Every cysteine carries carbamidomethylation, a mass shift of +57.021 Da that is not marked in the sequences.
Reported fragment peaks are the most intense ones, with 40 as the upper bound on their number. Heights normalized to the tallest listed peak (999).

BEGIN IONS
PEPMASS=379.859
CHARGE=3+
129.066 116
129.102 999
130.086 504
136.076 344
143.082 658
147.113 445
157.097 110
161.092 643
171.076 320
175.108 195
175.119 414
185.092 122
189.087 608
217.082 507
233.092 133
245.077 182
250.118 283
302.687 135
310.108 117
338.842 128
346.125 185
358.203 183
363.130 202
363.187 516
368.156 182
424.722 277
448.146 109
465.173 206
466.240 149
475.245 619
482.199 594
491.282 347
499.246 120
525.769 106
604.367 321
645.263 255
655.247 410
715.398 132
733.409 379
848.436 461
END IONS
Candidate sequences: {"STTN(+0.98)ELKSEK": 0.99}
Formula: C46H80N12O21; Calculated mass: 1136.5561 Da; Intensity explained: 63%; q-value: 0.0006; Source protein: DNA repair protein RAD50 (RAD50, Q92878); Location: 865-874; Species: Homo sapiens; Observed mass: 1136.555 Da; Residues whose order the peaks leave open: S8-E9
Assignments: 147.113 y1, 363.187 y3, 491.282 y4, 604.367 y5, 302.687 y5^2, 733.409 y6, 848.436 y7, 424.722 y7^2, 475.245 y8^2, 525.769 y9^2, 189.087 b2, 129.102 y1-18, 130.086 y1-17, 715.398 y6-18, 358.203 y6-18^2, 466.240 y8-18^2, 171.076 b2-18, 161.092 a2, 217.082 int. TN(+0.98), 245.077 int. N(+0.98)E, 346.125 int. TN(+0.98)E

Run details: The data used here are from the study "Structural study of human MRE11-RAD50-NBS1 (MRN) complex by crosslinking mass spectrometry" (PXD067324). Sample origin: Homo sapiens. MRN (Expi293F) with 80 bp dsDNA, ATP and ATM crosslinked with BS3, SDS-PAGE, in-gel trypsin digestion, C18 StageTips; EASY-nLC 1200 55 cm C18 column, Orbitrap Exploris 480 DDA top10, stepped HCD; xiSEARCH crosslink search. Conditions of this sample: material: purified recombinant MRN complex with ATM and DNA; strain: Expi293F (expression host); treatment: BS3 crosslinking with 80 bp dsDNA, ATP and ATM; extract: in-gel trypsin digest. Cleavage enzyme: trypsin. Which instrument? Orbitrap Exploris 480. The software merged each recognised isotope cluster into one peak at charge 1.